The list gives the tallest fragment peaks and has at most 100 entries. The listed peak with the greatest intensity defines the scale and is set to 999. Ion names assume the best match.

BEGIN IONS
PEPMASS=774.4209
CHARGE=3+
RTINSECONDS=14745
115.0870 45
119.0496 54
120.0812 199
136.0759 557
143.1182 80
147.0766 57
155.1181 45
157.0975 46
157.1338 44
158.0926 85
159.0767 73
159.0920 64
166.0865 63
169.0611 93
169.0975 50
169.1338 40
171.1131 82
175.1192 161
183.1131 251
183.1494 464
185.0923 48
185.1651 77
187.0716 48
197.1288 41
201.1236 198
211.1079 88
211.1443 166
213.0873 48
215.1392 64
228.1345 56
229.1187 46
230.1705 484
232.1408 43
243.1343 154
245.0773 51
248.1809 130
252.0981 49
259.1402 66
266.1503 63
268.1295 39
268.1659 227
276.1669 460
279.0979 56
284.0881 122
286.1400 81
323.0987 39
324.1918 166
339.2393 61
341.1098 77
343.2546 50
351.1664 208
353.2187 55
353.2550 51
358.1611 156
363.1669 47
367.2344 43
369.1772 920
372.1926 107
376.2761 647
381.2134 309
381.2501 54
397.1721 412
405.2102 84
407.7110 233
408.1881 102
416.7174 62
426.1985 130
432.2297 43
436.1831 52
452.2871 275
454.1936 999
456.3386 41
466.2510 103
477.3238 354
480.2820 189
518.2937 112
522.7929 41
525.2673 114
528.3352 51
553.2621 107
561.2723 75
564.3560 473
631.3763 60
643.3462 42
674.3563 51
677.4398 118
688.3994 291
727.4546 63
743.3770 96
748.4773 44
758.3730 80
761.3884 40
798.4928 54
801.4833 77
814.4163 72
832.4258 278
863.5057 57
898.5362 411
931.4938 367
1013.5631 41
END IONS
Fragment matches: y1 +K[TMT6plex] at 376.2761 | y2 +T at 477.3238 | y3 +S at 564.3560 | y4 +I at 677.4398 | y5 +A at 748.4773 | y6 +D at 863.5057 | b2 +[TMT6plex]-SD at 432.2297 | b3 +E at 561.2723 | b4 +L at 674.3563 | b5 +S at 761.3884 | b6 +A at 832.4258 | b7 +V at 931.4938 | b5-H2O at 743.3770 | b6-H2O at 814.4163 | cleaved tag at 230.1705
Sequences that fit:
1. [TMT6plex]-SDELSAVIEDAVDAISTK[TMT6plex] (prob. 99%)
PTMs: a TMT 6/10/11-plex tag on the N-terminus and a TMT 6/10/11-plex tag on K18; Chemical formula: C94[13C]8H171N21[15N]2O37; Bonds covered: 12 of 17; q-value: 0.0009; Measured neutral mass: 2320.241 Da

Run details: The sample material stems from Emiliania huxleyi. Digestion: trypsin. The mass spectrometer used was Q Exactive HF, with HCD as the fragmentation method.